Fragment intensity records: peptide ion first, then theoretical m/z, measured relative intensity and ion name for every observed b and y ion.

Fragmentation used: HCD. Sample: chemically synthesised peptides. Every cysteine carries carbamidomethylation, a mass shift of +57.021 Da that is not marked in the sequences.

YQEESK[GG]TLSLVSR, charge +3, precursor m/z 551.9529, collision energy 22
175.119 2 y1
237.655 1 y4++
262.151 10 y2
281.171 4 y5++
292.129 34 b2
337.713 5 y6++
361.219 29 y3
388.237 3 y7++
421.172 7 b3
440.196 2 b6++
474.303 25 y4
490.720 9 b7++
509.306 4 y8++
547.262 21 b8++
550.214 9 b4
552.822 10 y9++
561.336 100 y5
590.778 9 b9++
617.344 5 y10++
637.246 5 b5
647.320 5 b10++
674.420 23 y6
681.865 47 y11++
696.854 2 b11++
745.894 6 y12++
775.467 15 y7
879.384 4 b6
980.432 6 b7
1093.516 2 b8

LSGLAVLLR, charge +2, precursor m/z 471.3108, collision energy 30
175.119 10 y1
201.123 28 b2
258.145 19 b3
288.203 5 y2
371.229 3 b4
401.287 21 y3
442.266 2 b5
500.355 34 y4
541.334 1 b6
571.393 85 y5
684.477 13 y6
741.498 100 y7
828.530 83 y8

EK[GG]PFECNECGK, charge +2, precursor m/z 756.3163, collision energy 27
147.113 3 y1
204.134 2 y2
364.165 3 y3
372.188 21 b2
373.179 2 b5++
493.208 2 y4
570.726 14 y9++
607.250 2 y5
691.795 3 y10++
767.281 7 y6
896.324 7 y7
1043.392 3 y8
1140.445 100 y9

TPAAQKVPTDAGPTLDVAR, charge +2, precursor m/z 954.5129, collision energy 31
175.119 4 y1
199.108 3 b2
270.145 1 b3
341.182 8 b4
345.224 7 y3
469.241 17 b5
597.336 22 b6
606.815 1 y12++
696.404 49 b7
771.436 1 y7
819.944 1 y16++
828.457 4 y8
899.495 21 y9
903.989 3 y18++
1009.531 4 b10
1014.521 1 y10
1080.568 1 b11
1212.622 100 y12
1311.690 22 y13
1439.785 6 y14
1567.844 1 y15

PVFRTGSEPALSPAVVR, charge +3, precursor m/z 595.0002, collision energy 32
175.119 8 y1
197.128 11 b2
271.176 40 y5++
274.187 3 y2
314.692 9 y6++
373.203 4 b7++
373.256 6 y3
437.725 26 b8++
444.293 16 y4
455.279 22 y9++
486.251 58 b9++
500.298 3 b4
521.769 37 b10++
541.346 100 y5
578.311 4 b11++
621.828 4 b12++
628.378 87 y6
658.367 2 b6
720.402 1 y14++
741.462 47 y7
745.399 7 b7
793.936 28 y15++
812.499 20 y8
843.470 11 y16++
874.442 67 b8
909.552 17 y9
1042.532 32 b10
1155.616 4 b11
1242.648 3 b12

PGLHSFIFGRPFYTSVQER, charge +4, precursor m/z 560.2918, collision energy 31
155.081 3 b2
175.119 11 y1
203.116 6 b4++
246.632 9 b5++
268.166 1 b3
304.162 5 y2
320.166 9 b6++
376.708 3 b7++
405.224 10 b4
432.220 25 y3
492.257 11 b5
531.289 14 y4
605.330 2 b11++
618.321 24 y5
639.325 18 b6
657.667 4 y16+++
670.341 32 y11++
678.864 13 b12++
714.369 7 y18+++
719.368 16 y6
743.875 100 y12++
752.409 6 b7
760.396 8 b13++
800.418 39 y13++
810.920 2 b14++
854.436 2 b15++
873.952 10 y14++
882.432 2 y7
917.468 8 y15++
1126.553 8 y9